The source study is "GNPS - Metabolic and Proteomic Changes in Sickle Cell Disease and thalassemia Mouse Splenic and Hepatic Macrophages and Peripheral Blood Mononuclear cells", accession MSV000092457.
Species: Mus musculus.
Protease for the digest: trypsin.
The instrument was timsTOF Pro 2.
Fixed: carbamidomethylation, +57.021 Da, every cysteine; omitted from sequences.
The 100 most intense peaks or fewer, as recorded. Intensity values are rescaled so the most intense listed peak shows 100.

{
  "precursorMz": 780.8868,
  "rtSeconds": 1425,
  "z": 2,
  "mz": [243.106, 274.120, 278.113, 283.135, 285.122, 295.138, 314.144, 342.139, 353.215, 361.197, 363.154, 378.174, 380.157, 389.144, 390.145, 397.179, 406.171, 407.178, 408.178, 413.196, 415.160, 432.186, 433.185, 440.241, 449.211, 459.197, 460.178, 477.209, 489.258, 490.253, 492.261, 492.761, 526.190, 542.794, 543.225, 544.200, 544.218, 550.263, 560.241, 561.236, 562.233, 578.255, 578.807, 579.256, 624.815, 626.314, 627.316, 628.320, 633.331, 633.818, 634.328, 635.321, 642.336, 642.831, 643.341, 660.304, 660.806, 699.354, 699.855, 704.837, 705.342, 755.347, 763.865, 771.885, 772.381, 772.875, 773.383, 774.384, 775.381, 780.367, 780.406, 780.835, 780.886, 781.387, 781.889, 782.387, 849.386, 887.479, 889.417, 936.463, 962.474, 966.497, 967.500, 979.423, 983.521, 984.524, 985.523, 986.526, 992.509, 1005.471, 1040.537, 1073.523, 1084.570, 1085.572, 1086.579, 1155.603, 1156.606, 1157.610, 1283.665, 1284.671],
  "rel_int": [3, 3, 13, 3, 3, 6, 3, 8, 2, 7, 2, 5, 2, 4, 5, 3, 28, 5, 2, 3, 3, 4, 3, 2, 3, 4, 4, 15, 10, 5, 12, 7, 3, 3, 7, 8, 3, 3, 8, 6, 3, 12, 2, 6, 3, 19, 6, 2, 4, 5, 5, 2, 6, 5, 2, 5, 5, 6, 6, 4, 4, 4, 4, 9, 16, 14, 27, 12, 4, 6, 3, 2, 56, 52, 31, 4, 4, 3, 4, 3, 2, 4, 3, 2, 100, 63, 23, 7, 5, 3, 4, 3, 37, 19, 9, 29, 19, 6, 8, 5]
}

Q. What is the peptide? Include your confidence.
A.
1. YNQATPIFHQWR (prob. 0.99)

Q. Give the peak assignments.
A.
278.113,b2
314.144,int. NQA
361.197,y2
378.174,a3
389.144,b3-NH3
406.171,b3
407.178,b3 13C
408.178,b3 13C2
449.211,a4
459.197,b4-H2O
460.178,b4-NH3
477.209,b4
489.258,y3
492.261,y7(2+)
492.761,y7(2+) 13C
542.794,y8(2+)
550.263,a5
560.241,b5-H2O
561.236,b5-NH3
578.255,b5
579.256,b5 13C
626.314,y4
627.316,y4 13C
628.320,y4 13C2
633.331,y10-H2O(2+)
633.818,y10-NH3(2+)
642.336,y10(2+)
642.831,y10(2+) 13C
699.354,y11(2+)
699.855,y11(2+) 13C
771.885,prec-H2O(2+)
772.381,prec-NH3(2+)
773.383,y5
774.384,y5 13C
775.381,y5 13C2
780.886,prec(2+)
781.387,prec(2+) 13C
781.889,prec(2+) 13C2
782.387,prec(2+) 13C3
966.497,y7-NH3
967.500,y7-NH3 13C
983.521,y7
984.524,y7 13C
985.523,y7 13C2
986.526,y7 13C3
1084.570,y8
1085.572,y8 13C
1086.579,y8 13C2
1155.603,y9
1156.606,y9 13C
1157.610,y9 13C2
1283.665,y10
1284.671,y10 13C

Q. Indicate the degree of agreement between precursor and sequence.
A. The theoretical m/z is 780.8889, which gives an error of -2.8 ppm.